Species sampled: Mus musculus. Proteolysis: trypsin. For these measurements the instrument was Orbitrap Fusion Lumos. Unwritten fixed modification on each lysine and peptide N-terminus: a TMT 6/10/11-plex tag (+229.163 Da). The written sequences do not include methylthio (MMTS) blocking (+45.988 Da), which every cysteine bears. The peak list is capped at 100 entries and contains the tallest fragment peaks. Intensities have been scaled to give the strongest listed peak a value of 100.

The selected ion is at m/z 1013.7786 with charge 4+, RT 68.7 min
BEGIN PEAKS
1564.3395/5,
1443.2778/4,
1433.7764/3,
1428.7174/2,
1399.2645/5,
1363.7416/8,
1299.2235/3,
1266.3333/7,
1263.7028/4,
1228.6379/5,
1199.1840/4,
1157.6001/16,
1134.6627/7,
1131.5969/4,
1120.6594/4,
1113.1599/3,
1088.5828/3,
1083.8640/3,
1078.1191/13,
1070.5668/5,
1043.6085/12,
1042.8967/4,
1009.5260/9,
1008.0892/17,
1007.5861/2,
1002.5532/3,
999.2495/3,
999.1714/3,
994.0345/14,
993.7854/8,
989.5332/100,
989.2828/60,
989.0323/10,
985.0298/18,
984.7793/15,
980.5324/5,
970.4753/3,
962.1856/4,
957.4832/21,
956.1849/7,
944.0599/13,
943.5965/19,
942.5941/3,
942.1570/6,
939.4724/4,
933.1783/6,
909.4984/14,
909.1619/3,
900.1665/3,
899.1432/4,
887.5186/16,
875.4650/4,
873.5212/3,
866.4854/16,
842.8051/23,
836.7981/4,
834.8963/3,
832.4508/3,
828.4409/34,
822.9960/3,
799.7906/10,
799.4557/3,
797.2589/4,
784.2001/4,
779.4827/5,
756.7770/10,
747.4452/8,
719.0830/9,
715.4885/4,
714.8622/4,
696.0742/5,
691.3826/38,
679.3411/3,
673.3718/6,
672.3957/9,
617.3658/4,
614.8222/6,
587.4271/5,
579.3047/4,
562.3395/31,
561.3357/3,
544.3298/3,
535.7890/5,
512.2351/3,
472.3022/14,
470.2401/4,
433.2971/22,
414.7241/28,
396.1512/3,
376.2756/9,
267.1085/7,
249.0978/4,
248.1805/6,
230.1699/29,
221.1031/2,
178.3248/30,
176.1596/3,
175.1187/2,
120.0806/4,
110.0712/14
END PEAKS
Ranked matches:
* KQIDQEKSELQAS(+79.97)LEEAEASLEHEEGK, firm, 99%
PTMs: phosphorylation on S13; Elemental formula: C159[13C]16H288N39[15N]4O63P; Precursor mass error: +1.1 ppm; Explained intensity: 68%; Bonds covered: 21 of 26; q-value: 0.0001; Taxon: Mus musculus; Neutral mass: 4051.085 Da
Peak labels:
y1+	376.2756
y2+	433.2971
y3+	562.3395
y4+	691.3826
y5+	828.4409
y5++	414.7241
y6+	957.4832
y7+	1070.5668
y7++	535.7890
y8+	1157.6001
y8++	579.3047
y9+	1228.6379
y9++	614.8222
y10++	679.3411
y11+	1428.7174
y11++	714.8622
b1+	587.4271
b2+	715.4885
b4+	943.5965
b4++	472.3022
b7++	779.4827
b8++	822.9960
b9++	887.5186
b10++	944.0599
b11++	1008.0892
b11+++	672.3957
b12++	1043.6085
b12+++	696.0742
b15+++	832.4508
b16+++	875.4650
b17+++	899.1432
b18+++	942.1570
y3-H2O+	544.3298
y4-H2O+	673.3718
y6-H2O+	939.4724
y6-H2O++	470.2401
y13-H2O++	834.8963
y16-H3PO4++	970.4753
b13-H3PO4++	1078.1191
b14-H3PO4++	1134.6627
b15-H3PO4++	1199.1840
b16-H3PO4++	1263.7028
b17-H3PO4++	1299.2235
b18-H3PO4++	1363.7416
b19-H3PO4++	1399.2645
precursor-H3PO4++++	989.2828
precursor-NH3++++	1009.5260
int. EH-H2O	249.0978
int. EH	267.1085
int. EHE	396.1512
Imm-H	110.0712
intact tag	230.1699
precursor-H3PO4++++ iso1	989.5332